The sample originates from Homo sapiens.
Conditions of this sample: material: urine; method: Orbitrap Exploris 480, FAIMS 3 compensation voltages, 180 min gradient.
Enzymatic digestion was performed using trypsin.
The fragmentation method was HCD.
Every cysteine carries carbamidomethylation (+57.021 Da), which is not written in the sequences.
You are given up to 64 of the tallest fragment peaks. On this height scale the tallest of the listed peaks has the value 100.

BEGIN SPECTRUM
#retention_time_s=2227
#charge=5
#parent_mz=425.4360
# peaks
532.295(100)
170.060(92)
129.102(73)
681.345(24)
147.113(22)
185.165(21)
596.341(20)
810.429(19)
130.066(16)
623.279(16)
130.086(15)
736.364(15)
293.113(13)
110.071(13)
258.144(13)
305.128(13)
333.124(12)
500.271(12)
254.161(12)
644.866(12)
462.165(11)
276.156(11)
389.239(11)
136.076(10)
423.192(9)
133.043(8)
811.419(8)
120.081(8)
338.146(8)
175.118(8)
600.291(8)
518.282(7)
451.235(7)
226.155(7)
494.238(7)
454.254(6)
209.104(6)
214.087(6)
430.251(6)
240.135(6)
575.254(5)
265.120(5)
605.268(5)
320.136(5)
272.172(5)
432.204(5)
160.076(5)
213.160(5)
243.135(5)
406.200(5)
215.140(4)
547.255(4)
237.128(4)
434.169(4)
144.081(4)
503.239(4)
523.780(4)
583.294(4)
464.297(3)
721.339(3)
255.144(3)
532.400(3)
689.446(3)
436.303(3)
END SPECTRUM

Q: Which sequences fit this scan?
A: VLEAHLGDPKPRPLPACPR
ID confidence: near certain
Next best: none in contention

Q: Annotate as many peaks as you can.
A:
110.071  imm. H
133.043  imm. C(cam)
175.118  y(1)
185.165  a(2)
213.160  b(2)
254.161  y(2)-H2O
255.144  y(2)-NH3
272.172  y(2)
320.136  EAH-H2O internal
338.146  EAH internal
430.251  y(11)(3+)
432.204  y(3)
464.297  PRPL internal
503.239  y(4)
523.780  y(9)-NH3(2+)
532.295  y(9)(2+)
596.341  y(10)(2+)
600.291  y(5)
644.866  y(11)(2+)
689.446  PKPRPL internal
810.429  y(7)

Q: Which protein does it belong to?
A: Membrane-bound transcription factor site-1 protease (MBTPS1, Q14703), residues 911 to 929.

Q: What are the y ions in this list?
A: y1, y2, y3, y4, y5, y7, y9, y10 and y11.

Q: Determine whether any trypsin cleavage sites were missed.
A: Zero.